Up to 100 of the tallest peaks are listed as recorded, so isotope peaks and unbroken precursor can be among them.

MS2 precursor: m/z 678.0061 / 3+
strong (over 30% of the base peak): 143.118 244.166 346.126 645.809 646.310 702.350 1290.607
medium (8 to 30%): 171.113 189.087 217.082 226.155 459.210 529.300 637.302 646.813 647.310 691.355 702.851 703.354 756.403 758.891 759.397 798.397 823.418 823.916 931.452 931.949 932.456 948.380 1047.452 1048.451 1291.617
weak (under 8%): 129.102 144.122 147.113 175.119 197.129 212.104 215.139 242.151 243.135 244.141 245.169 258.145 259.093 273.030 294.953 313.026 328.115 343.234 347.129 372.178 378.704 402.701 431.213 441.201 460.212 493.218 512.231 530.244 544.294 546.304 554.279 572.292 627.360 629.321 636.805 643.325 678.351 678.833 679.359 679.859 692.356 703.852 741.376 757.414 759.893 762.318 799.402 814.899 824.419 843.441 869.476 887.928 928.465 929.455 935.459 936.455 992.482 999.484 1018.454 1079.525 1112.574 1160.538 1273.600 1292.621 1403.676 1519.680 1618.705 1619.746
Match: AVSEELLPNSGHGPDGEVPK (0.99)
PTMs: none
Elemental formula: C87H138N24O32
Calculated monoisotopic mass: 2030.9909 Da
Precursor mass error: +2.7 ppm
Protein match: Interferon regulatory factor 3 (IRF3, Q14653)
Position in protein: 294-313
Order taken from the database: A1-V2, P8-S10, P14-D15, G16-E17
Peak assignments: 147.113 y1; 244.166 y2; 343.234 y3; 529.300 y5; 741.376 y7; 798.397 y8; 935.459 y9; 992.482 y10; 1290.607 y13; 645.809 y13^2+; 702.350 y14^2+; 758.891 y15^2+; 823.418 y16^2+; 887.928 y17^2+; 931.452 y18^2+; 171.113 b2; 258.145 b3; 629.321 b6; 129.102 y1-H2O; 226.155 y2-H2O; 636.805 y13-H2O^2+; 814.899 y16-NH3^2+; 143.118 a2; 189.087 internal SE-CO; 197.129 internal VP; 212.104 internal PN; 215.139 internal EL-CO; 217.082 internal SE; 243.135 internal EL; 259.093 internal EE; 328.115 internal SEE-H2O; 346.126 internal SEE; 372.178 internal EEL; 459.210 internal SEEL; 493.218 internal PNSGH; 144.122 a2 isotope; 245.169 y2 isotope; 347.129 internal SEE isotope; 460.212 internal SEEL isotope; 637.302 y13-H2O^2+ isotope; 646.310 y13^2+ isotope; 646.813 y13^2+ 2nd isotope; 647.310 y13^2+ 3rd isotope; 702.851 y14^2+ isotope; 703.354 y14^2+ 2nd isotope; 703.852 y14^2+ 3rd isotope; 759.397 y15^2+ isotope; 759.893 y15^2+ 2nd isotope; 799.402 y8 isotope; 823.916 y16^2+ isotope; 824.419 y16^2+ 2nd isotope; 931.949 y18^2+ isotope; 932.456 y18^2+ 2nd isotope; 936.455 y9 isotope; 1291.617 y13 isotope; 1292.621 y13 2nd isotope

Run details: The sample comes from Homo sapiens. Fragmentation = HCD.